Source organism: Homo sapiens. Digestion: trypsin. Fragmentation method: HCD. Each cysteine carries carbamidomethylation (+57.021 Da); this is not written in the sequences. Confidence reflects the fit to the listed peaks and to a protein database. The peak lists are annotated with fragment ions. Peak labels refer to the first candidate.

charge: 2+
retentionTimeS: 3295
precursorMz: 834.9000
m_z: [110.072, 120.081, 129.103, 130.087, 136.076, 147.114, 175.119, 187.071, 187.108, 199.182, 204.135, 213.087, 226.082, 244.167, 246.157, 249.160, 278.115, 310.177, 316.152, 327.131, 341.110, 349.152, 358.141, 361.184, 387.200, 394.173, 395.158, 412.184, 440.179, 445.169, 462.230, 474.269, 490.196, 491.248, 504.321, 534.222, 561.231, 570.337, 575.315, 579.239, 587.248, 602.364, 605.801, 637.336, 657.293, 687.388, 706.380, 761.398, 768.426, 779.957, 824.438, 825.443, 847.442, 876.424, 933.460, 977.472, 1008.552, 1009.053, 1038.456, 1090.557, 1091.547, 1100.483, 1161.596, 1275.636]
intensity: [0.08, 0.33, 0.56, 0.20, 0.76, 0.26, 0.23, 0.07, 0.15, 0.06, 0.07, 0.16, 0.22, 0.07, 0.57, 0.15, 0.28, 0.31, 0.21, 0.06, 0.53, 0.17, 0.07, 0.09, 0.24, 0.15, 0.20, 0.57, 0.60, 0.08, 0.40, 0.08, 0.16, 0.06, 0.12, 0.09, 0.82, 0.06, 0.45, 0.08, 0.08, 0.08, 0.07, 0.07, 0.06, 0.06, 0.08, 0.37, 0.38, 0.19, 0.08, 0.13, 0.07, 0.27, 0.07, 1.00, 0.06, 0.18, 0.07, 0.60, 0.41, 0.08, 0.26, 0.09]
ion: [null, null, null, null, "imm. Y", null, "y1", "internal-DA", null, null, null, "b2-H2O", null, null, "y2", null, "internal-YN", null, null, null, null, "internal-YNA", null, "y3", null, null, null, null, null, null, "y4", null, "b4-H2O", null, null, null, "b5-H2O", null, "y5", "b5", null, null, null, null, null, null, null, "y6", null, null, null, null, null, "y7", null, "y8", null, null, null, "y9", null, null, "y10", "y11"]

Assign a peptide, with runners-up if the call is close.
ETYNALTN(deam)WLTDAR
Posterior probability: 0.99